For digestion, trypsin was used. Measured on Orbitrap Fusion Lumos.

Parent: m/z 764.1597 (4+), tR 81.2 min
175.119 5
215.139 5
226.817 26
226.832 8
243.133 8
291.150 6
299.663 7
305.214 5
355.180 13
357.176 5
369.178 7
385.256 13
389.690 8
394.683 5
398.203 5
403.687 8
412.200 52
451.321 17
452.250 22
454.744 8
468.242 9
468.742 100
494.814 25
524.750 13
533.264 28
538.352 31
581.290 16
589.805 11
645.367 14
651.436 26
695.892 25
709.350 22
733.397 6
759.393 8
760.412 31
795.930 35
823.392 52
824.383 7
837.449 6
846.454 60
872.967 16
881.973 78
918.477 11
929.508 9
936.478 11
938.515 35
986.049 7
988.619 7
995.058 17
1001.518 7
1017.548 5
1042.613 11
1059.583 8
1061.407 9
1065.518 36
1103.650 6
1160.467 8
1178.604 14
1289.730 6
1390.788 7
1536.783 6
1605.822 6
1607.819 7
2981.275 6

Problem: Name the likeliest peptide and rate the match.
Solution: (tmtpro)-M(ox)EQNLELLATAETWDNGK(tmtpro)PIR
How sure: 0.99
Other candidates: -

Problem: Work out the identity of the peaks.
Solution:
y1 175.12
int LE-CO 215.14
int LE 243.13
whole tag 305.21
int NLE 357.18
y3 385.26
b1 452.25
y6 2+ 494.81
b2 581.29
y8 2+ 645.37
y9 2+ 695.89
b3 709.35
b4-CH4SO 759.39
y10 2+ 760.41
y11 2+ 795.93
b4 823.39
y12-H2O 2+ 837.45
y12 2+ 846.45
y13-H2O 2+ 872.97
y13 2+ 881.97
y14-H2O 2+ 929.51
b5 936.48
y14 2+ 938.52
y15-H2O 2+ 986.05
y6 988.62
y15 2+ 995.06
b6-CH4SO 1001.52
y16 2+ 1059.58
b6 1065.52
y7 1103.65
b7 1178.60
y8 1289.73

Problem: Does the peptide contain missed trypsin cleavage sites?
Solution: No missed sites.